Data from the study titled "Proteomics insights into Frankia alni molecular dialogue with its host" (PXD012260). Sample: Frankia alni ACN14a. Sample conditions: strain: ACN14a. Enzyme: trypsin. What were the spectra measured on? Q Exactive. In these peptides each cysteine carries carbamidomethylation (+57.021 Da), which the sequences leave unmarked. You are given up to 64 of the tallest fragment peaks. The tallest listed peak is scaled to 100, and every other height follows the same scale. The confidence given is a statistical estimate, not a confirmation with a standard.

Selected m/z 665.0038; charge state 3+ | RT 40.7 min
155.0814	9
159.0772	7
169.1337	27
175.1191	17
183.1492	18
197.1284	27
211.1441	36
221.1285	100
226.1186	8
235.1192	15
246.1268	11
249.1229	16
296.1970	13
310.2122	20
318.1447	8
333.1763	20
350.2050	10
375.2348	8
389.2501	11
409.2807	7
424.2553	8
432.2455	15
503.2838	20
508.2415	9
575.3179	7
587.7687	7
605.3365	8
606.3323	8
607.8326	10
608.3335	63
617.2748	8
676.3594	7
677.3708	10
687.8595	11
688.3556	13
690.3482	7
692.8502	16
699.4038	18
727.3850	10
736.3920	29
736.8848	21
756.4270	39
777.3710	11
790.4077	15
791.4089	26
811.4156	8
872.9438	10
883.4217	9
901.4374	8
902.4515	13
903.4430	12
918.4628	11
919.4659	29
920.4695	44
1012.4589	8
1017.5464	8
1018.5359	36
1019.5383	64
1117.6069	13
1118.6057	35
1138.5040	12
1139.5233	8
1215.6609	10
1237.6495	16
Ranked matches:
1. TFCIPHGGGGPGVGPVAVGEK: very high
Modifications: only the fixed ones
Share of listed intensity explained: 30%
Backbone bonds with an ion: 10 of 20
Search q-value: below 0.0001
Protein match: Glycine dehydrogenase (decarboxylating) (gcvP, Q0RBX3)
Measured neutral mass: 1991.990 Da
Order taken from the database: T1-F2, C3-I4, G7-G12, P15-V16, G19-K21
Peaks accounted for: 333.1763 -> y3 | 432.2455 -> y4 | 503.2838 -> y5 | 699.4038 -> y7 | 350.2050 -> y7²⁺ | 756.4270 -> y8 | 1237.6495 -> y15 | 687.8595 -> y16²⁺ | 736.3920 -> y17²⁺ | 872.9438 -> y19²⁺ | 249.1229 -> b2 | 1138.5040 -> b12 | 727.3850 -> y17-H2O²⁺ | 221.1285 -> a2 | 424.2553 -> internal-PVAVG | 688.3556 -> y16²⁺ M+1
Likely interfering peptide: LPVVQNATDLTR [z=2] - 175.1191 -> y1 | 211.1441 -> b2 | 310.2122 -> b3 | 389.2501 -> y3 | 409.2807 -> b4 | 676.3594 -> y6 | 790.4077 -> y7 | 918.4628 -> y8